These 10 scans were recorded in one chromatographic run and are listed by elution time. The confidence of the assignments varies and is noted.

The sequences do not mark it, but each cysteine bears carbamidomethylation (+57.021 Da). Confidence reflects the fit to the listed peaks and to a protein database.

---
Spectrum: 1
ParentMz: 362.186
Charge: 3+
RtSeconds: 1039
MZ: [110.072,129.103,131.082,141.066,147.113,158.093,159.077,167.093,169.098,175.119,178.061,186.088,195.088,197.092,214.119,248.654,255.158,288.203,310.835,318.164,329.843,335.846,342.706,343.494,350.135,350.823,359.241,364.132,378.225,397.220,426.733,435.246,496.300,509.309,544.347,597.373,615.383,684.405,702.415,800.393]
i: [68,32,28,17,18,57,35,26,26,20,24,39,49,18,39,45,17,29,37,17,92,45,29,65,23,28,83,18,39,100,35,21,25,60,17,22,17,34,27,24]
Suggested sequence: VNASAS(+79.97)SLKK (toss-up); alternatively VNASASS(+79.97)LKK (long shot); alternatively VNAS(+79.97)ASSLKK (long shot)
Protein match: Fascin (FSCN1, Q16658)
Protein positions: 33-42
Explained peaks under the best match:
* 129.103 = y1-H2O
* 147.113 = y1
* 197.092 = b2-NH3
* 214.119 = b2
* 544.347 = y5-H3PO4
* 615.383 = y6-H3PO4
* 702.415 = y7-H3PO4
* 800.393 = y7

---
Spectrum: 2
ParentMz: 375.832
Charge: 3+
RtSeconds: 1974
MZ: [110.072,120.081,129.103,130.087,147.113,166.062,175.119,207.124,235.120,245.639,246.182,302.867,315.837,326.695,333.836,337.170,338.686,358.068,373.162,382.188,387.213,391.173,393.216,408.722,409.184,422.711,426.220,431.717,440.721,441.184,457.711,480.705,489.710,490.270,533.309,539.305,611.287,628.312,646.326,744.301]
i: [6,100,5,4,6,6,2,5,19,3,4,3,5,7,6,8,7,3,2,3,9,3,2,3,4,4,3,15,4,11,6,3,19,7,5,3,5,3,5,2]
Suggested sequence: FPHSS(+79.97)PM(+15.99)VK (very likely); alternatively FPHS(+79.97)SPM(+15.99)VK (long shot)
Monoisotopic mass: 1124.4726 Da
Protein match: Diacylglycerol kinase beta (DGKB, Q9Y6T7)
Protein positions: 91-99
Explained peaks under the best match:
* 110.072 = immonium H
* 120.081 = immonium F
* 129.103 = y1-H2O
* 130.087 = y1-NH3
* 147.113 = y1
* 207.124 = int. PH-CO
* 235.120 = int. PH
* 245.639 = y4^2
* 246.182 = y2
* 382.188 = b3
* 393.216 = y3
* 409.184 = y7-CH4SO^2
* 440.721 = y8-H3PO4^2
* 441.184 = y7^2
* 457.711 = y8-CH4SO^2
* 480.705 = y8-H2O^2
* 489.710 = y8^2
* 490.270 = y4
* 646.326 = y6-H3PO4
* 744.301 = y6

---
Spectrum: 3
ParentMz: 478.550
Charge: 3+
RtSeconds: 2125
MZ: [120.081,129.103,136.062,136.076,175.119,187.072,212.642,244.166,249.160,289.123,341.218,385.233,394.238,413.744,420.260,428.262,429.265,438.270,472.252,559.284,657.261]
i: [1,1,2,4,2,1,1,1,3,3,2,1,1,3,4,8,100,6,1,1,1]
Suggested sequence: SPGSPVGEGTGS(+79.97)PPK (long shot); alternatively SPGS(+79.97)PVGEGTGSPPK (long shot); alternatively S(+79.97)PGSPVGEGTGSPPK (long shot)
Explained peaks under the best match:
* 129.103 = y1-H2O
* 244.166 = y2
* 341.218 = y3

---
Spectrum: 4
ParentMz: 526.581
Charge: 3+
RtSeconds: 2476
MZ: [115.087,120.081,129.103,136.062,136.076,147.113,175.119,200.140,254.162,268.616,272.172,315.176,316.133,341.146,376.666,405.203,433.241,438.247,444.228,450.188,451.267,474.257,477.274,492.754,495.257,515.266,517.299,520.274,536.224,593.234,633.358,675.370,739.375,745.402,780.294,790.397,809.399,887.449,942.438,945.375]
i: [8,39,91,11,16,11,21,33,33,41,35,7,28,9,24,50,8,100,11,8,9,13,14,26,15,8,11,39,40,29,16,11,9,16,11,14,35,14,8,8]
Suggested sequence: KQSS(+79.97)EGTFLSSAQK (toss-up); alternatively KQS(+79.97)SEGTFLSSAQK (long shot); alternatively KQSSEGT(+79.97)FLSSAQK (long shot)
Protein match: Isoform 5 of TOM1-like protein 2 (TOM1L2, Q6ZVM7-5)
Protein positions: 368-381
Explained peaks under the best match:
* 120.081 = immonium F
* 129.103 = y1-H2O
* 147.113 = y1
* 433.241 = y4
* 520.274 = y5
* 633.358 = y6
* 780.294 = b7-H2O
* 945.375 = b8

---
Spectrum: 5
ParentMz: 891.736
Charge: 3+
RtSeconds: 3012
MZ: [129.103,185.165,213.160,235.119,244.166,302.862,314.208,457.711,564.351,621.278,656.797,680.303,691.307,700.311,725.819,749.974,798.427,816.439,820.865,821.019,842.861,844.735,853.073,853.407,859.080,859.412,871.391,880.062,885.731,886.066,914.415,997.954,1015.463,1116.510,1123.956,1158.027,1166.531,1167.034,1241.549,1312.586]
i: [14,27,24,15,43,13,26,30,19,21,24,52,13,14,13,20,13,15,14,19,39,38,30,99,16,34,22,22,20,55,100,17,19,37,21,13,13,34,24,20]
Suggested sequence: IVTIHECDSGEASSATTPHPATS(+79.97)PK (very likely); alternatively IVTIHECDSGEASSATTPHPAT(+79.97)SPK (long shot)
Monoisotopic mass: 2672.1789 Da
Protein match: Voltage-dependent calcium channel beta subunit-associated regulatory protein (CBARP, Q8N350)
Protein positions: 178-202
Explained peaks under the best match:
* 129.103 = y1-H2O
* 185.165 = a2
* 213.160 = b2
* 235.119 = int. PH
* 244.166 = y2
* 314.208 = b3
* 457.711 = y8^2
* 564.351 = b5
* 621.278 = b11^2
* 656.797 = b12^2
* 680.303 = y6
* 691.307 = b13-H2O^2
* 700.311 = b13^2
* 816.439 = y8-H3PO4
* 820.865 = b16-H2O^2
* 821.019 = y23^3
* 859.080 = p-H3PO4^3
* 859.412 = p-H3PO4^3+i
* 871.391 = b17-H2O^2
* 885.731 = p-H2O^3
* 886.066 = p-NH3^3
* 914.415 = y8
* 1015.463 = y9
* 1116.510 = y10
* 1123.956 = y21^2
* 1166.531 = b23-H3PO4^2
* 1167.034 = b23-H3PO4^2+i
* 1241.549 = b11
* 1312.586 = b12

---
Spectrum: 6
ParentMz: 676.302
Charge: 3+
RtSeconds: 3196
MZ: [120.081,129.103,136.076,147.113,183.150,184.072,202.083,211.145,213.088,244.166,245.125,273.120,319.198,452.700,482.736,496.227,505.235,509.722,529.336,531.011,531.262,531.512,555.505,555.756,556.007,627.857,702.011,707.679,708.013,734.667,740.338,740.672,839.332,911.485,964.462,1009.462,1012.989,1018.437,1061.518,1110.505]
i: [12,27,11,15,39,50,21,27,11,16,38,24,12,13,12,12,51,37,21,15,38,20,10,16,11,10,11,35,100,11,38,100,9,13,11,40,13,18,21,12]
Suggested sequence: KSHSS(+79.97)PSLNPDTS(+79.97)PITAK (toss-up); alternatively KSHSSPS(+79.97)LNPDTS(+79.97)PITAK (long shot); alternatively KS(+79.97)HSSPSLNPDTS(+79.97)PITAK (long shot); alternatively KSHS(+79.97)SPSLNPDTS(+79.97)PITAK (long shot)
Explained peaks under the best match:
* 129.103 = y1-H2O
* 147.113 = y1
* 319.198 = y3
* 452.700 = b8^2
* 496.227 = y9-H2O^2
* 505.235 = y9^2
* 509.722 = b9^2
* 529.336 = y5
* 911.485 = y9-H3PO4
* 1009.462 = y9
* 1018.437 = b9

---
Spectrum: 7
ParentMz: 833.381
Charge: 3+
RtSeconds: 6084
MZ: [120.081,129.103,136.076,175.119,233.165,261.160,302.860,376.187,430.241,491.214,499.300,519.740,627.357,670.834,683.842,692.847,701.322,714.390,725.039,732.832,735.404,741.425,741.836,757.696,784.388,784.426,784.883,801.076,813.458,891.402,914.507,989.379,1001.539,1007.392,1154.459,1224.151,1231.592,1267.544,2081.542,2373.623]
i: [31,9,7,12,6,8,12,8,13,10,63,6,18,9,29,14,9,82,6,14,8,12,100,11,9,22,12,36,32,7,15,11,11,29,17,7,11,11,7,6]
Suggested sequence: KY(+79.97)SSCSTIFLDDSTVSQPNLR (likely); alternatively KYSSCS(+79.97)TIFLDDSTVSQPNLR (long shot); alternatively KYSS(+79.97)CSTIFLDDSTVSQPNLR (long shot); alternatively KYS(+79.97)SCSTIFLDDSTVSQPNLR (long shot)
Protein match: Cyclin-Y-like protein 1 (CCNYL1, Q8N7R7)
Protein positions: 119-139
Explained peaks under the best match:
* 120.081 = immonium F
* 136.076 = immonium Y
* 175.119 = y1
* 233.165 = int. IF-CO
* 261.160 = int. IF
* 376.187 = int. FLD
* 491.214 = int. FLDD
* 499.300 = y4
* 627.357 = y5
* 714.390 = y6
* 813.458 = y7
* 914.507 = y8
* 989.379 = b8-H2O
* 1001.539 = y9
* 1007.392 = b8
* 1154.459 = b9
* 1231.592 = y11
* 1267.544 = b10

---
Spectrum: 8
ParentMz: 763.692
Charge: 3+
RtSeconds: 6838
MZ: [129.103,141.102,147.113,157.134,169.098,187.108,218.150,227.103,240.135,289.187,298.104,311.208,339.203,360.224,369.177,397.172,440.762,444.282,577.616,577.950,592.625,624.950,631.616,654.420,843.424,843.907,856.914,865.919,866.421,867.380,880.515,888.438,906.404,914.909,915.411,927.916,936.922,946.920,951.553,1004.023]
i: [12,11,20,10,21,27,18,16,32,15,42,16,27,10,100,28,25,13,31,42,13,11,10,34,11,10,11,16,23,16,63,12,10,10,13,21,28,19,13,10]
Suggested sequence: GSSEES(+79.97)LGEDPGLAPEPLPTVK (long shot); alternatively GSS(+79.97)EESLGEDPGLAPEPLPTVK (long shot); alternatively GS(+79.97)SEESLGEDPGLAPEPLPTVK (long shot)
Explained peaks under the best match:
* 129.103 = y1-H2O
* 147.113 = y1
* 440.762 = y8^2
* 444.282 = y4
* 654.420 = y6
* 880.515 = y8
* 951.553 = y9

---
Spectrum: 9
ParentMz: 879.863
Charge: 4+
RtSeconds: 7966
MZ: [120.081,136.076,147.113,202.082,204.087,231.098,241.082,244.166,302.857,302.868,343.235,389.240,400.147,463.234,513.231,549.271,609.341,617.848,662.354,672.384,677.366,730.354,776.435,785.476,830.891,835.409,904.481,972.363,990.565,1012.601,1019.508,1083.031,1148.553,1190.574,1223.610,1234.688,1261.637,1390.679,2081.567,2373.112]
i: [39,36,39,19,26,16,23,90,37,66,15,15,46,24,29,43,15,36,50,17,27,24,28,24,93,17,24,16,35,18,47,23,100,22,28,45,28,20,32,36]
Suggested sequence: YEQDSGHDS(+79.97)GSEDACFDSSQPFTLVTIGMQK (long shot); alternatively YEQDS(+79.97)GHDSGSEDACFDSSQPFTLVTIGMQK (long shot); alternatively YEQDSGHDSGS(+79.97)EDACFDSSQPFTLVTIGMQK (long shot); alternatively YEQDSGHDSGSEDACFDS(+79.97)SQPFTLVTIGMQK (long shot)
Explained peaks under the best match:
* 120.081 = immonium F
* 136.076 = immonium Y
* 147.113 = y1
* 463.234 = y4
* 617.848 = y11^2
* 677.366 = y6
* 776.435 = y7
* 990.565 = y9
* 1234.688 = y11

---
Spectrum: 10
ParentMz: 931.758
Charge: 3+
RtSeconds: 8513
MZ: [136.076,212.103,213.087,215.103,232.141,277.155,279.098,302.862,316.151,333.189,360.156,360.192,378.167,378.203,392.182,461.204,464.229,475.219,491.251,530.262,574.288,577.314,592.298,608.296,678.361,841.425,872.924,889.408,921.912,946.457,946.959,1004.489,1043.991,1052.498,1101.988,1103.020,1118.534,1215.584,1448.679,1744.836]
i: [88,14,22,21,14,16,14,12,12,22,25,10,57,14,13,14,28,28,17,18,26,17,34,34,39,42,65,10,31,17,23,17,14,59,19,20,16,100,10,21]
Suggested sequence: VDYLTPDFPSLS(+79.97)YPNYYTLMTGR (likely); alternatively VDYLTPDFPS(+79.97)LSYPNYYTLMTGR (long shot)
Protein match: Glycerophosphocholine cholinephosphodiesterase ENPP6 (ENPP6, Q6UWR7)
Protein positions: 60-82
Explained peaks under the best match:
* 136.076 = immonium Y
* 212.103 = int. PN
* 213.087 = int. PD
* 215.103 = b2
* 232.141 = y2
* 277.155 = int. YL
* 279.098 = int. DY
* 333.189 = y3
* 360.156 = b3-H2O
* 360.192 = int. YLT-H2O
* 378.167 = b3
* 378.203 = int. YLT
* 392.182 = int. DYL
* 461.204 = int. TPDF
* 464.229 = y4
* 491.251 = b4
* 574.288 = b5-H2O
* 577.314 = y5
* 592.298 = b5
* 608.296 = y10^2
* 678.361 = y6
* 841.425 = y7
* 872.924 = y15-H3PO4^2
* 921.912 = y15^2
* 946.457 = y16-H3PO4^2
* 946.959 = y16-H3PO4^2+i
* 1004.489 = y8
* 1052.498 = y18-H3PO4^2
* 1103.020 = y19-H3PO4^2
* 1118.534 = y9
* 1215.584 = y10
* 1744.836 = y15-H3PO4

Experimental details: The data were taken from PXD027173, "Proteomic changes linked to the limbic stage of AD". The material is from Homo sapiens. The proteins underwent trypsin digestion. Spectra were acquired by HCD fragmentation; the instrument was Q Exactive HF.